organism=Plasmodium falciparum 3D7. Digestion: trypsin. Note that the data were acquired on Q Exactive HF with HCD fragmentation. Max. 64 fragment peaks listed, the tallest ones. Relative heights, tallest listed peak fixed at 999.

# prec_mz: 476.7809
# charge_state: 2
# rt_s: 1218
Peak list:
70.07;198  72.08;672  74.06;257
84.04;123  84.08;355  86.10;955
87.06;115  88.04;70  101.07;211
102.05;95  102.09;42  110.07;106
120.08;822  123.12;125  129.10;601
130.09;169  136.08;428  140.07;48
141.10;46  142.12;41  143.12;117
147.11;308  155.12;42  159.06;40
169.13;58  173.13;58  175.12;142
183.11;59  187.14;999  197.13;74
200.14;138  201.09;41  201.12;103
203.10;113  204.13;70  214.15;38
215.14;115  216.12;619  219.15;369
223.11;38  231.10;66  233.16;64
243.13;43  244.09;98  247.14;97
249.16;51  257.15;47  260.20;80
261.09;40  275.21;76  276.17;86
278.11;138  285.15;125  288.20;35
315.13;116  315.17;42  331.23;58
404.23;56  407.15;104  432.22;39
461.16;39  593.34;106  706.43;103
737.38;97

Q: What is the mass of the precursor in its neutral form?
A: 951.547 Da = 2 × (m/z − 1.00728).

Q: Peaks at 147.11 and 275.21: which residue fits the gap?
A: Subtraction gives 128.10, which matches the residue mass of lysine (K) (128.09).

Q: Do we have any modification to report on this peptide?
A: None to report.

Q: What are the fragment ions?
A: 147.11 y1 +K, 275.21 y2 +K, 593.34 y5 +GNF, 706.43 y6 +L, 247.14 b2 +VF, 129.10 y1-H2O, 130.09 y1-NH3, 219.15 a2, 285.15 internal LGN, 432.22 internal FLGN, 72.08 imm. V, 84.08 imm. K-NH3, 86.10 imm. L/I, 87.06 imm. N, 120.08 imm. F

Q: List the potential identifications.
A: VFLGNFKK, 90%